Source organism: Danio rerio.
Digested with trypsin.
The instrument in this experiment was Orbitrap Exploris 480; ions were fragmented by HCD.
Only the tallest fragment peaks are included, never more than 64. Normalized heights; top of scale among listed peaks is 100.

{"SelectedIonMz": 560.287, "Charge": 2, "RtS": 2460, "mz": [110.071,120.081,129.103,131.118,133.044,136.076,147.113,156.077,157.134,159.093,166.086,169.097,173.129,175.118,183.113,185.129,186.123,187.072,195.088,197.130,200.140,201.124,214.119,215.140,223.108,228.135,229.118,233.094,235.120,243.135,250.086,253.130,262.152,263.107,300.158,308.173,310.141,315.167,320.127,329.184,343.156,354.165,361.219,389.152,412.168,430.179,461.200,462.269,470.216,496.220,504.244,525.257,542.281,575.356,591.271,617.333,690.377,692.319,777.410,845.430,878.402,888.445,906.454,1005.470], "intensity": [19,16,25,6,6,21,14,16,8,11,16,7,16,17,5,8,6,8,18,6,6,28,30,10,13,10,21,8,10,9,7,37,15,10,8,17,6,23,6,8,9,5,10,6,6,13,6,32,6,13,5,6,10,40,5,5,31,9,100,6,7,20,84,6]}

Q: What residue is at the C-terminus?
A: Arginine, R.

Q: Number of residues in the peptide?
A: It contains 11 residues.

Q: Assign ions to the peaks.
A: 175.118 is y1+; 262.152 is y2+; 361.219 is y3+; 462.269 is y4+; 575.356 is y5+; 690.377 is y6+; 777.410 is y7+; 906.454 is y8+; 214.119 is b3+; 343.156 is b4+; 888.445 is y8-H2O+; 186.123 is a3+; 315.167 is a4+; 173.129 is internal-TV-CO; 183.113 is internal-TV-H2O; 197.130 is internal-LT-H2O; 201.124 is internal-TV; 215.140 is internal-LT; 229.118 is internal-VE

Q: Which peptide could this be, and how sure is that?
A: GGVESDLTVSR
Est. probability: 99%

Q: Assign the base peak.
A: Identity of m/z 777.410: y7+ - the last 7 residues (SDLTVSR), charge 1+.

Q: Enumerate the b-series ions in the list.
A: b3 and b4.